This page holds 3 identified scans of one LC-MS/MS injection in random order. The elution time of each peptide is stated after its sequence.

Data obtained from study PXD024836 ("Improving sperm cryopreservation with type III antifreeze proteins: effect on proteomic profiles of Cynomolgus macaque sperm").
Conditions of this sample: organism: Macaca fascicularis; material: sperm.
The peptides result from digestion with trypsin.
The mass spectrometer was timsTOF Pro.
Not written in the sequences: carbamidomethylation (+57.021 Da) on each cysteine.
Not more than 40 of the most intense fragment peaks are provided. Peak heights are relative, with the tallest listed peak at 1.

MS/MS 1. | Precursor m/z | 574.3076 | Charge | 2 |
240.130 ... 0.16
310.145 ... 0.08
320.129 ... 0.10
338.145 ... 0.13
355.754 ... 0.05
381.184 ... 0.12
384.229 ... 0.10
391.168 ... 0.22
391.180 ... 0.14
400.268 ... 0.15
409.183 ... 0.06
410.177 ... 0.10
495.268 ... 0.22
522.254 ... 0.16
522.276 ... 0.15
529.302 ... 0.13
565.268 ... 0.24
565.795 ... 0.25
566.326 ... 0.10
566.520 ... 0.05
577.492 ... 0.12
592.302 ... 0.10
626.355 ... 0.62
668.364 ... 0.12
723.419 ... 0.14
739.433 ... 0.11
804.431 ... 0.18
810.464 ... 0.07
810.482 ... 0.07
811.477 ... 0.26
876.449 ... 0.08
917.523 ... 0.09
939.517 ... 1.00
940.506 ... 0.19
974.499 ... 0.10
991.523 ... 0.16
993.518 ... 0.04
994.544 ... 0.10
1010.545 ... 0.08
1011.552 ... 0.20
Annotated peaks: 400.268: y3; 529.302: y4; 626.355: y5; 739.433: y6; 810.482: y7; 939.517: y8; 1010.545: y9; 338.145: b3; 409.183: b4; 522.276: b5; 876.449: b8; 993.518: y9-NH3; 320.129: b3-H2O; 391.168: b4-H2O; 310.145: a3; 381.184: a4; 565.795: parent-NH3++
Top hit: HAEALPEKPR, 99%
Elution time: 5.0 minutes

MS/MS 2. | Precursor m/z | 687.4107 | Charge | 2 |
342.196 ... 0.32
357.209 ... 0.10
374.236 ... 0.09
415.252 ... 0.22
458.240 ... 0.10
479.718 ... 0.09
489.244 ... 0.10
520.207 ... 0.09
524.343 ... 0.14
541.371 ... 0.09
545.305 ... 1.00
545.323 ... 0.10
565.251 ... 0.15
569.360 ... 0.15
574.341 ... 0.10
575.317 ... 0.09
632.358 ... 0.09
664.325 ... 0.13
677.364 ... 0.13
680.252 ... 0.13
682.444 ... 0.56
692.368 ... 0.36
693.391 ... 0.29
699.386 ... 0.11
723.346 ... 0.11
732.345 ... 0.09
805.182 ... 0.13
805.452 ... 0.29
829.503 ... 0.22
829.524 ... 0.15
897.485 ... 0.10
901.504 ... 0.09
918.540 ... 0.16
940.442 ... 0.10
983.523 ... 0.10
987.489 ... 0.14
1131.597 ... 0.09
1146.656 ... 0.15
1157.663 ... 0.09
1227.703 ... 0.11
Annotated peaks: 545.305: y5; 692.368: y6; 805.452: y7; 918.540: y8; 1146.656: y10; 569.360: b5; 682.444: b6; 829.503: b7; 415.252: b7++; 1227.703: b11; 901.504: y8-NH3; 342.196: DIL internal; 489.244: LFPM internal
Top hit: KVDILLFPMVAK, 99%
Elution time: 58.8 minutes

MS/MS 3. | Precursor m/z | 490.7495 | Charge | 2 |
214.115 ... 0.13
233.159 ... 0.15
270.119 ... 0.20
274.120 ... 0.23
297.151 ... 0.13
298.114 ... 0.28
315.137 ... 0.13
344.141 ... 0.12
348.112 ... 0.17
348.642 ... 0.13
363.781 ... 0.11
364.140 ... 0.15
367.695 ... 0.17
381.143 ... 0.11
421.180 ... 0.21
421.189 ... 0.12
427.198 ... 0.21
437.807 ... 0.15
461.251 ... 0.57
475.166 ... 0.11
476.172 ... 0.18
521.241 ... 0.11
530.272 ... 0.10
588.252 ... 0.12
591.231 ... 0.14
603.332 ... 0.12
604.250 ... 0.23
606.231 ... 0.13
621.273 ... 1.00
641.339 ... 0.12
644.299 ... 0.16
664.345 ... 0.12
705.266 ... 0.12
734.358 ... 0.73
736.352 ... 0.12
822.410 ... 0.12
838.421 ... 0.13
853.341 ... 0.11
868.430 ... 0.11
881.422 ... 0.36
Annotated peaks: 461.251: y3; 621.273: y4; 734.358: y5; 881.422: y6; 604.250: y4-NH3; 421.189: FLC internal
Top hit: VFLCWQK, 90%
Elution time: 33.0 minutes